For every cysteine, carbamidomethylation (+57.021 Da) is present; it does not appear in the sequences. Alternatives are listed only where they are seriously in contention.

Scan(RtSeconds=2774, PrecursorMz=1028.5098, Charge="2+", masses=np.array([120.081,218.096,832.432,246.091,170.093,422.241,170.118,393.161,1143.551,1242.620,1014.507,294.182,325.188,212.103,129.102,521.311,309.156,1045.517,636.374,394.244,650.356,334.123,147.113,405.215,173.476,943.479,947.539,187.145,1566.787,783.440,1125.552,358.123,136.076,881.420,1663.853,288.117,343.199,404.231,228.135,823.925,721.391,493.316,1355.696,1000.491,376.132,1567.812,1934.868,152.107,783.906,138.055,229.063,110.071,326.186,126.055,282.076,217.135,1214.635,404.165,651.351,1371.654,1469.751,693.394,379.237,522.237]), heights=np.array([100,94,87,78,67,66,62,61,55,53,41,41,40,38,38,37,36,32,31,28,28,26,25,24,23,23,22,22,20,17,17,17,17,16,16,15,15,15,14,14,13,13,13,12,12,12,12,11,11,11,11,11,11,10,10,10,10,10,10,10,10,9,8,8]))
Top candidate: NMFPPNLVEACFK[+86.0368]QFK
Est. probability: 90%
PTMs: hydroxyisobutyrylation on K13
Formula: C95H142N22O25S2
Precursor error: +4.5 ppm
Bond coverage: 14 of 15
Measured neutral mass: 2055.005 Da
Order not shown by the fragments: N1-M2
Ions assigned: 120.081 is imm F, 129.102 is y1-H2O, 147.113 is y1, 212.103 is internal PN, 218.096 is a2, 228.135 is internal NL, 229.063 is b2-NH3, 246.091 is b2, 294.182 is y2, 309.156 is internal PPN, 325.188 is internal PNL, 343.199 is internal K[+86.0368]Q, 376.132 is b3-NH3, 393.161 is b3, 404.231 is y3-H2O, 405.215 is y3-NH3, 422.241 is y3, 521.311 is internal PPNLV, 522.237 is internal CFK[+86.0368], 636.374 is y4, 650.356 is internal PPNLVE, 783.440 is y5, 783.906 is y12++, 823.925 is y13-NH3++, 832.432 is y13++, 943.479 is y6, 1014.507 is y7, 1125.552 is y8-H2O, 1143.551 is y8, 1242.620 is y9, 1355.696 is y10, 1469.751 is y11, 1566.787 is y12, 1663.853 is y13

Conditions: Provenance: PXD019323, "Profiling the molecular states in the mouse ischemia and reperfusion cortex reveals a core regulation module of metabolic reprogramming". The sample is from Mus musculus. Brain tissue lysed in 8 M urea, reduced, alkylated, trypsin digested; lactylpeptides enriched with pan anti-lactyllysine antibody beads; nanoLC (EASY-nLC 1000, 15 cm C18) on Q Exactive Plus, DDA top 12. The sample was digested using trypsin. Fragmentation: HCD; instrument: Q Exactive Plus.